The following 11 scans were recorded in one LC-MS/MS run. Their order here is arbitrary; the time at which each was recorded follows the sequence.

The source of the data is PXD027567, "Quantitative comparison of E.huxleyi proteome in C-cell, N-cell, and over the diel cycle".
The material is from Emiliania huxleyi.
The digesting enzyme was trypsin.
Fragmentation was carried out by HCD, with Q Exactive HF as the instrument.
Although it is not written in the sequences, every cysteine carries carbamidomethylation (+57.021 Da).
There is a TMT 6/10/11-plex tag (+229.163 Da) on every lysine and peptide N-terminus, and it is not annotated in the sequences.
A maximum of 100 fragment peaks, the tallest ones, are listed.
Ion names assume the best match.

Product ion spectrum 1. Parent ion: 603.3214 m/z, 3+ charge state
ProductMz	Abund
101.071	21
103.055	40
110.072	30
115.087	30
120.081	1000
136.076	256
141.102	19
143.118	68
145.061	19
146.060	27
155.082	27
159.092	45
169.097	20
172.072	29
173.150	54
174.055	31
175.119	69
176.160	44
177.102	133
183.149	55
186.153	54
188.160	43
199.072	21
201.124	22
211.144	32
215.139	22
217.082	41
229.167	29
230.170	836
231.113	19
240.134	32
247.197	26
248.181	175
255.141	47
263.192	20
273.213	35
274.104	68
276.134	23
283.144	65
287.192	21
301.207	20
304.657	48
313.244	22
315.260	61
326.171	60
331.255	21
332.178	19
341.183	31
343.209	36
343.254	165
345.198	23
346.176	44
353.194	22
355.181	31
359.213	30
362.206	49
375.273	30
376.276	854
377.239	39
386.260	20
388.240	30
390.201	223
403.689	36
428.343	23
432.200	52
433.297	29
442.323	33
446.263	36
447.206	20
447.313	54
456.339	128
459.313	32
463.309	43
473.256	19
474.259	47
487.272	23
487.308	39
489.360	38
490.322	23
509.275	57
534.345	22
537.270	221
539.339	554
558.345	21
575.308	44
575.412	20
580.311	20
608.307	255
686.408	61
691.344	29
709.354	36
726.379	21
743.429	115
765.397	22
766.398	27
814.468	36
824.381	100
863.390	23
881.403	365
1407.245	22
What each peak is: 376.276 (y1 +K); 539.339 (y2 +Y); 686.408 (y3 +F); 743.429 (y4 +G); 814.468 (y5 +A); 390.201 (b1 +C); 537.270 (b2 +F); 608.307 (b3 +A); 709.354 (b4 +T); 824.381 (b5 +D); 881.403 (b6 +G); 691.344 (b4-H2O); 863.390 (b6-H2O); 362.206 (a1); 509.275 (a2); 580.311 (a3); 199.072 (internal-TD-H2O); 217.082 (internal-TD); 274.104 (internal-TDG); 276.134 (internal-AGF); 120.081 (immonium F); 136.076 (immonium Y); 230.170 (intact tag)
Sequence: CFATDGIAGFYK
P(correct): 99%
Also possible: nothing close
RT: 177.5 min

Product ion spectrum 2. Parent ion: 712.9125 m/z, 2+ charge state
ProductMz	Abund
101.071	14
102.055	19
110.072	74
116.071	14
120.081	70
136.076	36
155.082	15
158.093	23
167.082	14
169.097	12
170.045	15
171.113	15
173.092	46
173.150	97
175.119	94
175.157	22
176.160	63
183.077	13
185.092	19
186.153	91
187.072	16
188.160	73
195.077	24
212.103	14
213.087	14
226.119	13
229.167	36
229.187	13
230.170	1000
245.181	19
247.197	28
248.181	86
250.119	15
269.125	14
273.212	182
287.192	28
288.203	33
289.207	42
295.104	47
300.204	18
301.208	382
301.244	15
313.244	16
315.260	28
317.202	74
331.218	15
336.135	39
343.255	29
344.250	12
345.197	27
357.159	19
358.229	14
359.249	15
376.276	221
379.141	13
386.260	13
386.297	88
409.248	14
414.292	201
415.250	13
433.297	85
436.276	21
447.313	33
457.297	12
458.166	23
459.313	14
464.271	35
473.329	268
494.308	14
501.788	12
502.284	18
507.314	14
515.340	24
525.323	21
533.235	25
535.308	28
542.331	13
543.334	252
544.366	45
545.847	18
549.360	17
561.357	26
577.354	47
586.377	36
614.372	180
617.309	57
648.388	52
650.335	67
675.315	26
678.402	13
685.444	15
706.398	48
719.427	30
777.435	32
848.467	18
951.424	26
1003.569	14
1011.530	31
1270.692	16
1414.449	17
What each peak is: 376.276 (y1 +K); 433.297 (y2 +G); 561.357 (y3 +Q); 648.388 (y4 +S); 719.427 (y5 +A); 848.467 (y6 +E); 1011.530 (y7 +Y); 301.208 (b1 +A); 414.292 (b2 +I); 577.354 (b3 +Y); 706.398 (b4 +E); 777.435 (b5 +A); 359.249 (y1-NH3); 273.212 (a1); 386.297 (a2); 549.360 (a3); 678.402 (a4); 101.071 (immonium Q); 102.055 (immonium E); 136.076 (immonium Y); 230.170 (intact tag)
Sequence: AIYEASQGK
P(correct): 99%
Also possible: nothing close
RT: 61.7 min

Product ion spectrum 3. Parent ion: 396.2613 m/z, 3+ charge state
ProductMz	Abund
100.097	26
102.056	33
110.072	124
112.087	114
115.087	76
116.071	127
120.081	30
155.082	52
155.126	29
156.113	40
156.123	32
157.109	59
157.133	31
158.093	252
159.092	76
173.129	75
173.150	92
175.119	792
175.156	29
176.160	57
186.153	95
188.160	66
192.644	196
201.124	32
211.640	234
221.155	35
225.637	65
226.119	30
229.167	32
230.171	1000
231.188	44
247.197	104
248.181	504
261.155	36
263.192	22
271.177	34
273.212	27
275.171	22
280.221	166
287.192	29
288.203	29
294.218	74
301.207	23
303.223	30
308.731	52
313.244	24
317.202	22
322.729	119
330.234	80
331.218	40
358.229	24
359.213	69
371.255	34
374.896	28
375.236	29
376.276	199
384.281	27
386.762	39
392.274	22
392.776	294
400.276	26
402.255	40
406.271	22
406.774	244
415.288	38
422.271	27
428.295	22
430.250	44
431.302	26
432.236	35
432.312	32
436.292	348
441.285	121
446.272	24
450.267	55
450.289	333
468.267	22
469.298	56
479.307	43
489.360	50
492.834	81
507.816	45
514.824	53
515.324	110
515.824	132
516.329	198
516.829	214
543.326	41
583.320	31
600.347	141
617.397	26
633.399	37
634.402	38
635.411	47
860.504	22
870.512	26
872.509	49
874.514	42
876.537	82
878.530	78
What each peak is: 175.119 (y1 +R); 288.203 (y2 +L); 375.236 (y3 +S); 446.272 (y4 +A); 543.326 (y5 +P); 600.347 (y6 +G); 294.218 (b1 2+ +K); 322.729 (b2 2+ +G); 371.255 (b3 2+ +P); 406.774 (b4 2+ +A); 450.289 (b5 2+ +S); 157.109 (y1-H2O); 158.093 (y1-NH3); 271.177 (y2-NH3); 583.320 (y6-NH3); 441.285 (b5-H2O 2+); 226.119 (internal-GPA); 112.087 (immonium R-NH3); 230.171 (intact tag)
Sequence: KGPASLR
P(correct): 99%
Also possible: nothing close
RT: 29.1 min

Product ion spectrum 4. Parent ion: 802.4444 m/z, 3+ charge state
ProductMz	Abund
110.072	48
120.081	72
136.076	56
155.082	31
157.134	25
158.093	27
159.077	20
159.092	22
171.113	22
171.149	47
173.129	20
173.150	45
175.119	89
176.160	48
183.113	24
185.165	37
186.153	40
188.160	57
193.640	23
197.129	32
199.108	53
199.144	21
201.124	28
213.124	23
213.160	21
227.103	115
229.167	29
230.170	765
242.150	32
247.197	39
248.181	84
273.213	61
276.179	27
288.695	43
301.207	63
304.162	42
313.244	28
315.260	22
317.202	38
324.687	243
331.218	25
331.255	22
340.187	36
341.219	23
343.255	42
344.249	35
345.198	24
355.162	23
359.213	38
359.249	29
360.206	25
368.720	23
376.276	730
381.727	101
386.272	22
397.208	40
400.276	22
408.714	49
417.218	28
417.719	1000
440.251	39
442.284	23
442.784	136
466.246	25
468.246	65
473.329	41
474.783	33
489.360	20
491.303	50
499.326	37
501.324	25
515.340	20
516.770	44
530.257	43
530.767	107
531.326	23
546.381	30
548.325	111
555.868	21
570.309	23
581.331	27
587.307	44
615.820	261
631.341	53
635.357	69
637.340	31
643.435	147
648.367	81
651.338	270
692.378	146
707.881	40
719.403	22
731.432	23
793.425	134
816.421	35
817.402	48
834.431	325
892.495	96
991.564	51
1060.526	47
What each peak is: 376.276 (y1 +K); 491.303 (y2 +D); 548.325 (y3 +G); 635.357 (y4 +S); 692.378 (y5 +G); 793.425 (y6 +T); 892.495 (y7 +V); 991.564 (y8 +V); 386.272 (b1 +R); 193.640 (b1 2+); 648.367 (b3 +FD); 324.687 (b3 2+); 719.403 (b4 +A); 360.206 (b4 2+); 834.431 (b5 +D); 417.719 (b5 2+); 466.246 (b6 2+ +P); 1060.526 (b7 +E); 530.767 (b7 2+); 587.307 (b8 2+ +I); 615.820 (b9 2+ +G); 651.338 (b10 2+ +A); 707.881 (b11 2+ +I); 359.249 (y1-NH3); 631.341 (b3-NH3); 816.421 (b5-H2O); 817.402 (b5-NH3); 408.714 (b5-H2O 2+); 159.077 (internal-TG); 171.113 (internal-IG); 171.149 (internal-VV-CO); 173.129 (internal-VT-CO); 183.113 (internal-VT-H2O); 185.165 (internal-IV-CO); 199.108 (internal-PE-CO); 199.144 (internal-VV); 201.124 (internal-VT); 213.160 (internal-IV); 227.103 (internal-PE); 242.150 (internal-IGA); 340.187 (internal-PEI); 341.219 (internal-GAIV); 397.208 (internal-PEIG); 468.246 (internal-PEIGA); 581.331 (internal-PEIGAI); 120.081 (immonium F); 230.170 (intact tag)
Sequence: RFDADPEIGAIVVTGSGDK
P(correct): 99%
Also possible: nothing close
RT: 165.2 min

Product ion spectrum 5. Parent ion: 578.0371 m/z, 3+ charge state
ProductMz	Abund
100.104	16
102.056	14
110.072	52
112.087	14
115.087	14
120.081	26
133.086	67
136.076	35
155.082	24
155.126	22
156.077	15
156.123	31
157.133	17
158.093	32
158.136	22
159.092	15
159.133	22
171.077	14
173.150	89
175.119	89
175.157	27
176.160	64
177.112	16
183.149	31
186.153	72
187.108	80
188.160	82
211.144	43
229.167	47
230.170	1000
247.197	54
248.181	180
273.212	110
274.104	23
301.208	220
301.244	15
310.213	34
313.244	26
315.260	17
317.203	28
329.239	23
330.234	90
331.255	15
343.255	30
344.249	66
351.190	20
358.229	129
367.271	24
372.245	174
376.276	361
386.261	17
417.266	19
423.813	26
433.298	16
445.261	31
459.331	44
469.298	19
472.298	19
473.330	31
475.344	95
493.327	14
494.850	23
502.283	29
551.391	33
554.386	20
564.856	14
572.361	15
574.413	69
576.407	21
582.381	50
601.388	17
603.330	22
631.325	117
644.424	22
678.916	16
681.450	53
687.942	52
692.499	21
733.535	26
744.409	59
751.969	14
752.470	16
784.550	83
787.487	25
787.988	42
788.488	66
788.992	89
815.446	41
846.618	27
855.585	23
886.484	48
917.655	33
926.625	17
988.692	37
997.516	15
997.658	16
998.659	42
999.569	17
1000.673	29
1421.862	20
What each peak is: 376.276 (y1 +K); 733.535 (y2 +K); 367.271 (y2 2+); 846.618 (y3 +L); 423.813 (y3 2+); 917.655 (y4 +A); 459.331 (y4 2+); 988.692 (y5 +A); 494.850 (y5 2+); 551.391 (y6 2+ +L); 644.424 (y8 2+ +GE); 687.942 (y9 2+ +S); 358.229 (b1 +Q); 445.261 (b2 +S); 502.283 (b3 +G); 631.325 (b4 +E); 744.409 (b5 +L); 815.446 (b6 +A); 886.484 (b7 +A); 999.569 (b8 +L); 678.916 (b9 2+ +K); 330.234 (a1); 417.266 (a2); 603.330 (a4); 572.361 (p-NH3 3+); 274.104 (internal-SGE); 102.056 (immonium E); 230.170 (intact tag)
Sequence: QSGELAALKK
P(correct): 99%
Also possible: nothing close
RT: 88.0 min

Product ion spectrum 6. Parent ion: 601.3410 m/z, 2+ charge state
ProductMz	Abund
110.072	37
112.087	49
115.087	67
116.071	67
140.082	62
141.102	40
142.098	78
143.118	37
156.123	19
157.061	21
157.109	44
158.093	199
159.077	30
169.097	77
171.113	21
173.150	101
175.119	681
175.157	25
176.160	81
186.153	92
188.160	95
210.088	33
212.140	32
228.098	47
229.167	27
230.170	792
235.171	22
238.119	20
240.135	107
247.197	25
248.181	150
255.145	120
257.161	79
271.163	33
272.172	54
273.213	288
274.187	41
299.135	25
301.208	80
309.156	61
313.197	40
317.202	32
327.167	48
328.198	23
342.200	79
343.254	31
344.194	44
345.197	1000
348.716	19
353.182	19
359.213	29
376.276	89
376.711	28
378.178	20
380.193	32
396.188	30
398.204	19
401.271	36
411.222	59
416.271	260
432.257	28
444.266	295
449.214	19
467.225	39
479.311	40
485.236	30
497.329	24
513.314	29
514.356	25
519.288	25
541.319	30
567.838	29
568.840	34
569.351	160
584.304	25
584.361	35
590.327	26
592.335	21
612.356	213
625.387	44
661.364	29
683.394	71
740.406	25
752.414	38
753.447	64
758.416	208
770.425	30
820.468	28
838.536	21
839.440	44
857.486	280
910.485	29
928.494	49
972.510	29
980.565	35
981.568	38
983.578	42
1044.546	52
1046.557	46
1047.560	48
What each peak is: 175.119 (y1 +R); 274.187 (y2 +V); 432.257 (y4 +SA); 519.288 (y5 +S); 590.327 (y6 +A); 661.364 (y7 +A); 758.416 (y8 +P); 857.486 (y9 +V); 345.197 (b1 +D); 444.266 (b2 +V); 541.319 (b3 +P); 612.356 (b4 +A); 683.394 (b5 +A); 770.425 (b6 +S); 928.494 (b8 +SA); 157.109 (y1-H2O); 158.093 (y1-NH3); 257.161 (y2-NH3); 328.198 (y3-NH3); 740.406 (y8-H2O); 752.414 (b6-H2O); 839.440 (b7-H2O); 910.485 (b8-H2O); 317.202 (a1); 416.271 (a2); 584.361 (a4); 592.335 (p-H2O 2+); 141.102 (internal-PA-CO); 143.118 (internal-AV-CO); 159.077 (internal-AS); 169.097 (internal-PA); 171.113 (internal-AV); 240.135 (internal-PAA); 327.167 (internal-PAAS); 485.236 (internal-PAASSA); 112.087 (immonium R-NH3); 230.170 (intact tag)
Sequence: DVPAASSAVR
P(correct): 99%
Also possible: nothing close
RT: 35.0 min

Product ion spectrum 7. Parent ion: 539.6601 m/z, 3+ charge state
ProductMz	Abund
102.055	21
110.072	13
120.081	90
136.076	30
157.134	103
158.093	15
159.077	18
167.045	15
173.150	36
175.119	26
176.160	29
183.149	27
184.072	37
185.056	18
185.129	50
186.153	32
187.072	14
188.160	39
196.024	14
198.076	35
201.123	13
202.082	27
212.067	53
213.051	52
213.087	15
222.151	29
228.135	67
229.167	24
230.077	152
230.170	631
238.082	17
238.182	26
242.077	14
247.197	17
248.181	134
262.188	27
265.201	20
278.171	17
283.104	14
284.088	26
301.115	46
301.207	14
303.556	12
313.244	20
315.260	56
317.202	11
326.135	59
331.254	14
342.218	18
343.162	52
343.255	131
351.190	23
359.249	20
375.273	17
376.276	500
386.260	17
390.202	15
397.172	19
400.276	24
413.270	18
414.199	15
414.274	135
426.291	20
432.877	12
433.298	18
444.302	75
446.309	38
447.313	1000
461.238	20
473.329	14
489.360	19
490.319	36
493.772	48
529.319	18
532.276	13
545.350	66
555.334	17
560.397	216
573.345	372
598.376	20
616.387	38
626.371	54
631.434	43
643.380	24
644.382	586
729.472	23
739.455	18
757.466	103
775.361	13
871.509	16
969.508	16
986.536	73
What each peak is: 376.276 (y1 +K); 447.313 (y2 +A); 560.397 (y3 +I); 631.434 (y4 +A); 343.255 (b1 +L); 444.302 (b2 +T); 573.345 (b3 +E); 644.382 (b4 +A); 757.466 (b5 +L); 871.509 (b6 +N); 986.536 (b7 +D); 359.249 (y1-NH3); 426.291 (b2-H2O); 555.334 (b3-H2O); 626.371 (b4-H2O); 739.455 (b5-H2O); 969.508 (b7-NH3); 315.260 (a1); 545.350 (a3); 616.387 (a4); 729.472 (a5); 157.134 (internal-AL-CO); 159.077 (internal-DA-CO); 185.129 (internal-AL); 187.072 (internal-DA); 202.082 (internal-ND-CO); 228.135 (internal-LN); 230.077 (internal-ND); 301.115 (internal-NDA); 343.162 (internal-LND); 414.199 (internal-ALND); 102.055 (immonium E); 230.170 (intact tag)
Sequence: LTEALNDAIAK
P(correct): 99%
Also possible: nothing close
RT: 172.7 min

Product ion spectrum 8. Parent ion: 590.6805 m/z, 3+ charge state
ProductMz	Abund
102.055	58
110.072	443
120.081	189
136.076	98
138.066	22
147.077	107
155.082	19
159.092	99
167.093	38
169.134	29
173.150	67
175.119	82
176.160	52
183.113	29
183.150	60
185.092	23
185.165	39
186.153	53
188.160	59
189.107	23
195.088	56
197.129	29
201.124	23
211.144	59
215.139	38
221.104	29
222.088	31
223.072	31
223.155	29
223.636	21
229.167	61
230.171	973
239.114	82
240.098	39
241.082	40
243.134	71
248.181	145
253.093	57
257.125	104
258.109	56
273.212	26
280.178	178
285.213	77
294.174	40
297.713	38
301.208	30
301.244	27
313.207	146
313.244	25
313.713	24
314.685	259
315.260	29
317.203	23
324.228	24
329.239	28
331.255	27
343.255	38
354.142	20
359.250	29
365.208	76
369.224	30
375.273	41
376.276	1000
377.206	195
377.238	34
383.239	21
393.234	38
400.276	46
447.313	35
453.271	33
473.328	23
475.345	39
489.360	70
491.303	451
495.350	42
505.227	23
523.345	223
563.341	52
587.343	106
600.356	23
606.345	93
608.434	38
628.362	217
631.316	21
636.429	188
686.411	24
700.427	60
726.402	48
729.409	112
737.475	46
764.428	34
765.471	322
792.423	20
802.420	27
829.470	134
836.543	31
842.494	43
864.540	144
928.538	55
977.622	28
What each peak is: 376.276 (y1 +K); 491.303 (y2 +D); 628.362 (y3 +H); 314.685 (y3 2+); 729.409 (y4 +T); 365.208 (y4 2+); 842.494 (y5 +I); 377.206 (b1 +M(ox)); 587.343 (b3 +PL); 700.427 (b4 +L); 829.470 (b5 +E); 928.538 (b6 +V); 359.250 (y1-NH3); 523.345 (b3-CH4SO); 636.429 (b4-CH4SO); 765.471 (b5-CH4SO); 864.540 (b6-CH4SO); 977.622 (b7-CH4SO); 324.228 (internal-PLL); 354.142 (internal-THD); 453.271 (internal-PLLE); 102.055 (immonium E); 110.072 (immonium H); 230.171 (intact tag)
Sequence: M(ox)PLLEVITHDK
P(correct): 99%
Also possible: nothing close
RT: 159.2 min

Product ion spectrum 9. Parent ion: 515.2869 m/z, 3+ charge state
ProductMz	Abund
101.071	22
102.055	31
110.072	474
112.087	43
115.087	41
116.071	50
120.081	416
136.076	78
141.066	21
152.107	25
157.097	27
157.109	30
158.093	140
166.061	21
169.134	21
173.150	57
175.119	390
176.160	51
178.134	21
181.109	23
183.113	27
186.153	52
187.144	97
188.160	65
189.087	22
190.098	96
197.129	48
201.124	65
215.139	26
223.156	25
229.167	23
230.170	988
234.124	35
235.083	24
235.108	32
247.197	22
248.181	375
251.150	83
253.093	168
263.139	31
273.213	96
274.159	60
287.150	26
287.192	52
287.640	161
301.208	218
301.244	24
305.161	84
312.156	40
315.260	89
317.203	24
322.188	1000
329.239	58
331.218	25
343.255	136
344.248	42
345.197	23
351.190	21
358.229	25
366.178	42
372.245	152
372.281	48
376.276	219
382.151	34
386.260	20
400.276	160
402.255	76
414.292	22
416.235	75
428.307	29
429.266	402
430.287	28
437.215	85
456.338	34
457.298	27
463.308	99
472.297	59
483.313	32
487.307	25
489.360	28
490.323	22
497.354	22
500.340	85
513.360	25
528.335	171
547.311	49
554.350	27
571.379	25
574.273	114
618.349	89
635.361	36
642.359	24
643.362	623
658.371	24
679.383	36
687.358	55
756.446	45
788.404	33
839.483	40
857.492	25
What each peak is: 175.119 (y1 +R); 322.188 (y2 +F); 437.215 (y3 +D); 574.273 (y4 +H); 287.640 (y4 2+); 687.358 (y5 +L); 788.404 (y6 +T); 301.208 (b1 +A); 372.245 (b2 +A); 429.266 (b3 +G); 528.335 (b4 +V); 643.362 (b5 +D); 756.446 (b6 +L); 857.492 (b7 +T); 157.109 (y1-H2O); 158.093 (y1-NH3); 305.161 (y2-NH3); 839.483 (b7-H2O); 273.213 (a1); 344.248 (a2); 500.340 (a4); 157.097 (internal-GV); 187.144 (internal-LT-CO); 197.129 (internal-LT-H2O); 215.139 (internal-LT); 223.156 (internal-LH-CO); 251.150 (internal-LH); 253.093 (internal-HD); 366.178 (internal-LHD); 110.072 (immonium H); 112.087 (immonium R-NH3); 120.081 (immonium F); 230.170 (intact tag)
Sequence: AAGVDLTLHDFR
P(correct): 99%
Also possible: nothing close
RT: 128.6 min

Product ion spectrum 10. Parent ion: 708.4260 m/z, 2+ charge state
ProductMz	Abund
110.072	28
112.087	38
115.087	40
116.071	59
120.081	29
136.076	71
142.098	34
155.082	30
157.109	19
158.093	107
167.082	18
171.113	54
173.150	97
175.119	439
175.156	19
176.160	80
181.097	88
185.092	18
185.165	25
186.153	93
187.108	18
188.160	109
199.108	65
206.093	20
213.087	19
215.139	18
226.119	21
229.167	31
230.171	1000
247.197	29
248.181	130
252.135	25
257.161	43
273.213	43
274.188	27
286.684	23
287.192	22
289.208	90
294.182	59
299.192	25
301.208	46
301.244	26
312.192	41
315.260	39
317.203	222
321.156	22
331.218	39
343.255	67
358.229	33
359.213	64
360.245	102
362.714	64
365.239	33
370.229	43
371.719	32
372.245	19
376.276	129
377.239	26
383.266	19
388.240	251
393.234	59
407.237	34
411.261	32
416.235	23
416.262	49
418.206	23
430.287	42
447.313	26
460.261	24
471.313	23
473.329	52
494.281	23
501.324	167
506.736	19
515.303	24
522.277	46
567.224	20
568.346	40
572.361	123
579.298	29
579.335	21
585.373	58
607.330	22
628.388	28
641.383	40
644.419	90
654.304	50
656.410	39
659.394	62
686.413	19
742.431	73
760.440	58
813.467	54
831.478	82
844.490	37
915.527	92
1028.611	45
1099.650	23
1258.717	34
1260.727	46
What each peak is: 175.119 (y1 +R); 274.188 (y2 +V); 585.373 (y5 +PTI); 656.410 (y6 +A); 844.490 (y8 +ST); 915.527 (y9 +A); 1028.611 (y10 +L); 1099.650 (y11 +A); 317.203 (b1 +S); 388.240 (b2 +A); 501.324 (b3 +L); 572.361 (b4 +A); 659.394 (b5 +S); 760.440 (b6 +T); 831.478 (b7 +A); 157.109 (y1-H2O); 158.093 (y1-NH3); 257.161 (y2-NH3); 568.346 (y5-NH3); 370.229 (b2-H2O); 641.383 (b5-H2O); 742.431 (b6-H2O); 813.467 (b7-H2O); 289.208 (a1); 360.245 (a2); 473.329 (a3); 294.182 (internal-PTI-H2O); 312.192 (internal-PTI); 411.261 (internal-PTIV); 112.087 (immonium R-NH3); 230.171 (intact tag)
Sequence: SALASTAPTIVR
P(correct): 99%
Also possible: nothing close
RT: 95.8 min

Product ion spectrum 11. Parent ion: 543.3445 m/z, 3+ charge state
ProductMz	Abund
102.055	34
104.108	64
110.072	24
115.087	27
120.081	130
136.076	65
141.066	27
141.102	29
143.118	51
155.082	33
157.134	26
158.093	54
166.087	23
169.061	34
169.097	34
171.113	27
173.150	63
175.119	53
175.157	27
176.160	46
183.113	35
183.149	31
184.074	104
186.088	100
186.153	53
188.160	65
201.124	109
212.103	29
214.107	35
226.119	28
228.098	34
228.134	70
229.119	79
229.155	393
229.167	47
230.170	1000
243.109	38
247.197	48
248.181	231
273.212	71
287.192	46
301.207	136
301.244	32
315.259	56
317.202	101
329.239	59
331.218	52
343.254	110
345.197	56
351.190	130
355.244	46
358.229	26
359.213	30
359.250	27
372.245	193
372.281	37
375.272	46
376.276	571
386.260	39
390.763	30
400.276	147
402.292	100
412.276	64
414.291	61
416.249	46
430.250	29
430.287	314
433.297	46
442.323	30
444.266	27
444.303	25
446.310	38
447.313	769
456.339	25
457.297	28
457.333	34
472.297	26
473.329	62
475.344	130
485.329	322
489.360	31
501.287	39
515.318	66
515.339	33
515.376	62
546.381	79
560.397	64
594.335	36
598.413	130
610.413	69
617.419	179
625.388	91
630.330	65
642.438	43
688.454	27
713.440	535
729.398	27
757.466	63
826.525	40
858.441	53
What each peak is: 376.276 (y1 +K); 447.313 (y2 +A); 560.397 (y3 +I); 617.419 (y4 +G); 688.454 (y5 +A); 301.207 (b1 +A); 372.245 (b2 +A); 485.329 (b3 +L); 598.413 (b4 +L); 713.440 (b5 +D); 826.525 (b6 +I); 359.250 (y1-NH3); 430.287 (y2-NH3); 273.212 (a1); 457.333 (a3); 243.109 (internal-NAG); 230.170 (intact tag)
Sequence: AALLDINAGIAK
P(correct): 99%
Also possible: nothing close
RT: 178.6 min